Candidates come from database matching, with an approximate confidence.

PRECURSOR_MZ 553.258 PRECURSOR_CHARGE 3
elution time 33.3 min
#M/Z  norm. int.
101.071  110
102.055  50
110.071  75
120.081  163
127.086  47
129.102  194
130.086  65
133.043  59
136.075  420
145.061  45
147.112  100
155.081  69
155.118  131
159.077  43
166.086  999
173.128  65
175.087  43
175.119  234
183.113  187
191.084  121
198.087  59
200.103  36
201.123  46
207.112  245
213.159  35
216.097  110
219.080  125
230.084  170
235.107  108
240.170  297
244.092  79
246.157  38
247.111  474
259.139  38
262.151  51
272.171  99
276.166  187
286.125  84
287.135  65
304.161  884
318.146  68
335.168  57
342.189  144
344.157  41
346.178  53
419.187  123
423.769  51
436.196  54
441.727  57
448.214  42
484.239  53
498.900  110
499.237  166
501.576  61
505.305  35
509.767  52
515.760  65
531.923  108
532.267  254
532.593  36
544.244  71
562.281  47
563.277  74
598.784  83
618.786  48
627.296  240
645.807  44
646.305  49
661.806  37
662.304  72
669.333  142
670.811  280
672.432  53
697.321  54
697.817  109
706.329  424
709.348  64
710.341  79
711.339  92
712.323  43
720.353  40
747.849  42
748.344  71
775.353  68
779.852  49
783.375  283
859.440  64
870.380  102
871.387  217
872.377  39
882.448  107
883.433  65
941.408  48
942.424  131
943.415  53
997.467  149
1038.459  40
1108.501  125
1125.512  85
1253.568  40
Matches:
1. VM(ox)ASGAQDVNHLDER, very high
Calculated mass: 1656.7526 Da | Backbone bonds with an ion: 14 of 14 | Protein's organism: Marchantia polymorpha | Neutral mass: 1656.752 Da
Peak annotations: 101.07 is imm Q | 102.06 is imm E | 110.07 is imm H | 145.06 is SG internal | 159.08 is AS internal | 175.12 is y1 | 183.11 is b2-64 | 191.08 is M(ox)A-28 internal | 198.09 is ASG-18 internal | 200.10 is AQ internal | 216.10 is ASG internal | 219.08 is M(ox)A internal | 244.09 is QD internal | 247.11 is b2 | 287.14 is y2-17 | 304.16 is y2 | 318.15 is b3 | 335.17 is y5^2 | 344.16 is SGAQ internal | 419.19 is y3 | 441.73 is y7^2 | 499.24 is y8^2 | 531.92 is prec-64^3 | 532.27 is y4 | 598.78 is y10^2 | 618.79 is y11-17^2 | 627.30 is y11^2 | 661.81 is y12-18^2 | 662.30 is y12-17^2 | 669.33 is y5 | 670.81 is y12^2 | 697.32 is y13-18^2 | 697.82 is y13-17^2 | 706.33 is y13^2 | 712.32 is b8-64 | 747.85 is y14-64^2 | 748.34 is y14-64^2 iso1 | 779.85 is y14^2 | 783.38 is y6 | 882.45 is y7 | 997.47 is y8 | 1125.51 is y9 | 1253.57 is y11

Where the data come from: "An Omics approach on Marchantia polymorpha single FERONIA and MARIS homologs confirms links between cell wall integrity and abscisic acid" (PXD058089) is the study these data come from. The specimen is from Marchantia polymorpha. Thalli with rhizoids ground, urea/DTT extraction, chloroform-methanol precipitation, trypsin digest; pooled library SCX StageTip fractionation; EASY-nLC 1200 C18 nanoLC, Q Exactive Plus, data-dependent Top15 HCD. Sample details: run type: fraction series; material: thallus with rhizoids; pooled conditions: Tak-1, Tak-2, Mpfer-1, Mpmri-1; extract: strong cation exchange fractionation; fraction: SCX fraction 6. Proteolysis: trypsin. Acquisition details: instrument Q Exactive Plus, fragmentation HCD.